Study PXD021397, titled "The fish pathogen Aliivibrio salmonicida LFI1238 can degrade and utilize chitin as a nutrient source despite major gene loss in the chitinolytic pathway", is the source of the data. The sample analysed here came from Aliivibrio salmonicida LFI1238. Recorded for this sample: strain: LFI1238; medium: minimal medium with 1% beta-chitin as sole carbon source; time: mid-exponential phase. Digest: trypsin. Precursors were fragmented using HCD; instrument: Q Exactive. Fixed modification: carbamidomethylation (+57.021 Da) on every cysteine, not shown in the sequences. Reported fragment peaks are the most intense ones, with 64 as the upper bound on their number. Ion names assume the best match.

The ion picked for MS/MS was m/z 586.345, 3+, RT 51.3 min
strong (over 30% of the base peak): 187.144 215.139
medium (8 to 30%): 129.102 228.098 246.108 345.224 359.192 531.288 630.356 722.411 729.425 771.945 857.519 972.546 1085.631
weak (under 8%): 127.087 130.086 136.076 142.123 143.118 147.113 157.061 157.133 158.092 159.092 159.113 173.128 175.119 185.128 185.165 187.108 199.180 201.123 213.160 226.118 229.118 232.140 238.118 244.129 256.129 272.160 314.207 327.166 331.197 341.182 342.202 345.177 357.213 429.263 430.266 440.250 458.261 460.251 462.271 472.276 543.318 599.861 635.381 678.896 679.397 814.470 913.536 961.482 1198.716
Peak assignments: y1 +R = 175.12, y2 +G = 232.14, y3 +L = 345.22, y4 +D = 460.25, y5 +A = 531.29, y6 +V = 630.36, y7 +V = 729.43, y8 +K = 857.52, y8^2 = 429.26, y9 +D = 972.55, y10 +I = 1085.63, y10^2 = 543.32, y11 +I = 1198.72, y11^2 = 599.86, y12^2 +A = 635.38, y13^2 +S = 678.90, y14^2 +S = 722.41, y15^2 +V = 771.95, b2 +TL = 215.14, b3 +V = 314.21, y1-NH3 = 158.09, a2 = 187.14, internal AI-CO = 157.13, internal VS-CO = 159.11, internal AI = 185.13, internal LV-CO = 185.17, internal VS = 187.11, internal ID-CO = 201.12, internal LV = 213.16, internal SSA-H2O = 228.10, internal ID = 229.12, internal DK = 244.13, internal SSA = 246.11, internal SAI = 272.16, internal IID = 342.20, internal VSSA = 345.18, internal IDK = 357.21, internal SSAI = 359.19, y13^2+i = 679.40
Hits: {"TLVSSAIIDKVVADLGR": "near certain"}
PTMs: none | Theoretical neutral mass: 1756.0094 Da | Share of listed intensity explained: 81% | Bond coverage: 15 of 16 | Neutral mass: 1756.013 Da